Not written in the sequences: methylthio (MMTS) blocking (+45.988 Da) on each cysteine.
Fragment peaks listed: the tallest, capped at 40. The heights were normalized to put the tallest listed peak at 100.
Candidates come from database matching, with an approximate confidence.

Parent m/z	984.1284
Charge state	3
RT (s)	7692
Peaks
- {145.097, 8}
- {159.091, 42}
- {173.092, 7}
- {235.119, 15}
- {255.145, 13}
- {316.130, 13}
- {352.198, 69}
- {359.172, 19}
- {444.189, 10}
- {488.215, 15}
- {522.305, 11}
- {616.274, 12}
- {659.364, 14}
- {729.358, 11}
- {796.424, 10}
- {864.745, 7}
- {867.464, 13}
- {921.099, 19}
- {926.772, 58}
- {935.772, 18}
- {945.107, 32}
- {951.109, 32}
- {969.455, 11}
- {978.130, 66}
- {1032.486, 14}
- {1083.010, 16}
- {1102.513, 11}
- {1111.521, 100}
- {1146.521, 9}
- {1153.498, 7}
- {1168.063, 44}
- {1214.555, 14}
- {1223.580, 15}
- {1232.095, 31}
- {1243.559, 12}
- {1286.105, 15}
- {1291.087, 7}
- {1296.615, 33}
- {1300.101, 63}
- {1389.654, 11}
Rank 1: TAWEQLGTTFNDEAQQQLAHHGLPHV with a sodium ion in place of a proton (+21.982 Da) (unlocalised) (prob. 90%)
Species: Heligmosomoides polygyrus
Ion assignments:
145.097 a2+
159.091 W immonium
173.092 b2+
235.119 PH internal
255.145 y2+
316.130 WE internal
352.198 y3+
359.172 b3+
444.189 WEQ internal
488.215 b4+
522.305 y5+
616.274 b5+
659.364 y6+
729.358 b6+
796.424 y7+
864.745 y23+++
867.464 y8+
926.772 y24+++
978.130 p-H2O+++
1032.486 y18++
1083.010 y19++
1102.513 y20-H2O++
1111.521 y20++
1146.521 b20++
1168.063 y21++
1223.580 y22-NH3++
1232.095 y22++
1243.559 b22++
1291.087 b23-H2O++
1296.615 y23++
1300.101 b23++
1389.654 y24++

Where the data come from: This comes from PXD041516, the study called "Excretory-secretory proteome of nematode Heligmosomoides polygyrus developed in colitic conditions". This sample is of Heligmosomoides polygyrus bakeri origin. Experimental condition: material: excretory-secretory products; time: L4 stage (6 days post infection). The digesting enzyme was trypsin. The instrument was LTQ Orbitrap Elite.